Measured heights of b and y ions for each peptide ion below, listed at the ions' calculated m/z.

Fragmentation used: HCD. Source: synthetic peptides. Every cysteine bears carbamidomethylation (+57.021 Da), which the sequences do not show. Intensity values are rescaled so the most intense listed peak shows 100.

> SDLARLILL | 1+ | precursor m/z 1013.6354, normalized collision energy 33
- [245.19,1] = y2
- [316.15,13] = b3
- [387.19,8] = b4
- [543.29,21] = b5
- [627.46,3] = y5
- [656.37,7] = b6
- [698.49,12] = y6
- [769.46,9] = b7
- [811.58,100] = y7
- [882.54,11] = b8

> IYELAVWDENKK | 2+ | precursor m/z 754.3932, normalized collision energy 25
- [147.11,7] = y1
- [277.15,65] = b2
- [389.25,8] = y3
- [406.20,94] = b3
- [495.26,5] = y8++
- [518.29,27] = y4
- [519.28,32] = b4
- [551.80,16] = y9++
- [590.32,42] = b5
- [616.32,60] = y10++
- [633.32,26] = y5
- [689.39,29] = b6
- [697.85,62] = y11++
- [819.40,93] = y6
- [875.47,8] = b7
- [918.47,97] = y7
- [989.51,100] = y8
- [990.49,35] = b8
- [1102.59,57] = y9
- [1231.63,62] = y10

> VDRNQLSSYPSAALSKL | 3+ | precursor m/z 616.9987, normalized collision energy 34
- [132.10,9] = y1
- [260.20,21] = y2
- [307.16,14] = b5++
- [347.23,21] = y3
- [363.70,6] = b6++
- [371.20,4] = b3
- [393.74,41] = y8++
- [407.21,6] = b7++
- [450.73,2] = b8++
- [460.31,14] = y4
- [485.25,7] = b4
- [531.35,15] = y5
- [602.39,19] = y6
- [613.31,42] = b5
- [689.42,30] = y7
- [726.39,21] = b6
- [786.47,100] = y8
- [795.40,5] = b15++
- [813.42,16] = b7
- [900.45,62] = b8
- [949.54,6] = y9
- [1063.52,36] = b9
- [1123.60,7] = y11

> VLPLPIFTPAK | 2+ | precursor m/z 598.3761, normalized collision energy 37
- [147.11,8] = y1
- [213.16,20] = b2
- [218.15,4] = y2
- [310.21,6] = b3
- [315.20,58] = y3
- [387.23,38] = y7++
- [416.25,20] = y4
- [443.77,2] = y8++
- [563.32,32] = y5
- [676.40,13] = y6
- [773.46,100] = y7
- [886.54,6] = y8
- [983.59,18] = y9

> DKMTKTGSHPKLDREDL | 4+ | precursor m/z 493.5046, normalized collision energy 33
- [132.10,11] = y1
- [244.13,11] = b2
- [302.66,1] = b5++
- [353.18,2] = b6++
- [375.17,6] = b3
- [380.70,1] = y6++
- [404.54,4] = b11+++
- [442.24,2] = b12+++
- [444.74,6] = y7++
- [456.57,7] = y12+++
- [476.22,7] = b4
- [493.27,100] = y8++
- [499.27,3] = y13+++
- [532.27,5] = y4
- [532.95,8] = y14+++
- [561.80,5] = y9++
- [576.63,20] = y15+++
- [604.31,5] = b5
- [605.31,5] = y10++
- [606.31,3] = b11++
- [613.97,2] = b16+++
- [619.33,6] = y16+++
- [633.83,22] = y11++
- [647.30,9] = y5
- [684.35,37] = y12++
- [748.40,5] = y13++
- [760.38,21] = y6
- [762.38,2] = b7
- [798.92,4] = y14++
- [888.48,5] = y7
- [985.53,8] = y8

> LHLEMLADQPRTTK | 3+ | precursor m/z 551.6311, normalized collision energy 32
- [147.11,10] = y1
- [248.16,2] = y2
- [251.15,100] = b2
- [301.68,6] = y5++
- [349.21,2] = y3
- [364.23,20] = b3
- [365.71,8] = y6++
- [369.20,1] = b6++
- [423.23,5] = y7++
- [458.75,6] = y8++
- [493.28,11] = b4
- [505.31,2] = y4
- [515.29,9] = y9++
- [580.81,15] = y10++
- [602.36,43] = y5
- [624.32,20] = b5
- [645.33,15] = y11++
- [701.87,29] = y12++
- [703.37,3] = b12++
- [730.42,19] = y6
- [737.40,9] = b6
- [770.40,4] = y13++
- [808.44,3] = b7
- [845.45,18] = y7
- [916.48,22] = y8
- [923.47,3] = b8
- [1029.57,9] = y9
- [1160.61,6] = y10
- [1289.65,1] = y11

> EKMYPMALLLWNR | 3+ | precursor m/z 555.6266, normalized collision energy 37
- [175.12,32] = y1
- [258.14,5] = b2
- [289.16,17] = y2
- [294.67,5] = y4++
- [389.19,5] = b3
- [475.24,93] = y3
- [552.25,9] = b4
- [588.33,100] = y4
- [649.30,3] = b5
- [688.86,7] = b11++
- [701.41,72] = y5
- [780.34,6] = b6
- [814.49,22] = y6
- [851.38,16] = b7
- [885.53,19] = y7
- [964.46,13] = b8
- [1016.57,5] = y8

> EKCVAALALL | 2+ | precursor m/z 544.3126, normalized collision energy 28
- [132.10,24] = y1
- [245.19,58] = y2
- [258.14,2] = b2
- [316.22,5] = y3
- [330.16,2] = b6++
- [386.70,19] = b7++
- [418.18,3] = b3
- [422.22,23] = b8++
- [429.31,3] = y4
- [478.77,3] = b9++
- [500.34,1] = y5
- [517.24,5] = b4
- [588.28,5] = b5
- [659.32,15] = b6
- [772.40,27] = b7
- [843.44,100] = b8
- [956.52,17] = b9

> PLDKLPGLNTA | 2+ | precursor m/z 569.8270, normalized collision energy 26
- [191.10,57] = y2
- [211.14,57] = b2
- [305.15,17] = y3
- [326.17,26] = b3
- [454.27,36] = b4
- [474.78,36] = b9++
- [525.30,52] = b10++
- [567.35,81] = b5
- [572.30,100] = y6
- [813.48,17] = y8
- [834.51,50] = b8
- [928.51,76] = y9
- [948.55,52] = b9
- [1041.59,33] = y10

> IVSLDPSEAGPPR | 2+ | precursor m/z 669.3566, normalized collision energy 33
- [213.16,28] = b2
- [300.19,13] = b3
- [369.22,4] = y3
- [405.71,11] = y8++
- [426.25,6] = y4
- [463.22,2] = y9++
- [497.28,9] = y5
- [528.30,3] = b5
- [626.33,3] = y6
- [713.36,4] = y7
- [810.41,100] = y8
- [925.44,25] = y9
- [1038.52,6] = y10
- [1125.55,40] = y11
- [1224.62,3] = y12

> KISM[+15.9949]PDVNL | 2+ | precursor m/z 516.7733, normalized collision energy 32
- [132.10,52] = y1
- [238.63,2] = b4++
- [242.19,13] = b2
- [246.14,40] = y2
- [287.16,1] = b5++
- [329.22,8] = b3
- [344.67,31] = b6++
- [345.21,2] = y3
- [460.24,2] = y4
- [476.25,90] = b4
- [557.29,16] = y5
- [573.31,2] = b5
- [688.33,100] = b6
- [787.40,53] = b7
- [901.44,36] = b8

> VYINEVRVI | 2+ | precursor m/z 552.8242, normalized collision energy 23
- [132.10,4] = y1
- [231.17,9] = y2
- [243.67,2] = y4++
- [263.14,76] = b2
- [376.22,13] = b3
- [387.27,13] = y3
- [421.76,23] = y7++
- [437.74,7] = b7++
- [486.34,19] = y4
- [487.28,4] = b8++
- [490.27,2] = b4
- [503.29,13] = y8++
- [615.38,14] = y5
- [619.31,6] = b5
- [718.38,3] = b6
- [729.43,69] = y6
- [842.51,100] = y7
- [874.48,9] = b7
- [973.55,3] = b8
- [1005.57,14] = y8